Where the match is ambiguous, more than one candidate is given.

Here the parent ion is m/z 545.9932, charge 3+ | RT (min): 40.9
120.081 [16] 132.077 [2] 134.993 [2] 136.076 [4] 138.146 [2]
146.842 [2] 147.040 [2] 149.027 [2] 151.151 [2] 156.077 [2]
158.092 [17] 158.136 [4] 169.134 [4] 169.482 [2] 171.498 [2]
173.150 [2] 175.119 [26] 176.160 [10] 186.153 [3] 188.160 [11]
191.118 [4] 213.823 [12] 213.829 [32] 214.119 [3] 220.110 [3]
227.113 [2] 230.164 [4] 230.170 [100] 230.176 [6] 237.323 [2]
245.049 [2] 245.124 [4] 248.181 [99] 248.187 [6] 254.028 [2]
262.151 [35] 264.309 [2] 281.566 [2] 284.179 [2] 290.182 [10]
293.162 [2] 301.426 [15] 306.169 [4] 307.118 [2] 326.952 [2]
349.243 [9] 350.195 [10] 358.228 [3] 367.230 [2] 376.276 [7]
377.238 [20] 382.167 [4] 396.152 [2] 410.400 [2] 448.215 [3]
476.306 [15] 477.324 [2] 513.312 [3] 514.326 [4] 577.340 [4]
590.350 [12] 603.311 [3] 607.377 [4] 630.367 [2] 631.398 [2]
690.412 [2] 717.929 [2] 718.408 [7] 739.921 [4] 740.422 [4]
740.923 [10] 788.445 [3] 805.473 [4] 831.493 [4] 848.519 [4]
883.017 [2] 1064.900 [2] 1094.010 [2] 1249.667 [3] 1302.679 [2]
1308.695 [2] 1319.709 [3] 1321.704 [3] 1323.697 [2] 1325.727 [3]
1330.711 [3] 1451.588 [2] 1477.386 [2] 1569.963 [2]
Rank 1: [+229.1629]-FVNQLK[+229.1629]GESR
ID confidence: 99%
PTMs: a TMT 6/10/11-plex tag on the N-terminus and a TMT 6/10/11-plex tag on K6
Calculated mass: 1634.9510 Da
Error: +4.1 ppm
Bond coverage: 8 of 9
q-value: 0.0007
Organism: Mus musculus
Fragment matches:
y1: 175.119
y2: 262.151
y4: 448.215
y5: 805.473
y9(2+): 630.367
b1: 377.238
b2: 476.306
b3: 590.350
b4: 718.408
b5: 831.493
y1-17: 158.092
y2-17: 245.124
y5-17: 788.445
a1: 349.243
a4: 690.412
immonium F: 120.081
cleaved tag: 230.170

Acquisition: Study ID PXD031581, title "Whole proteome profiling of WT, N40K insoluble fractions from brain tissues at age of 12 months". Origin (species): Mus musculus. Proteins were subjected to digestion with trypsin. Recorded with HCD fragmentation (instrument: Q Exactive HF).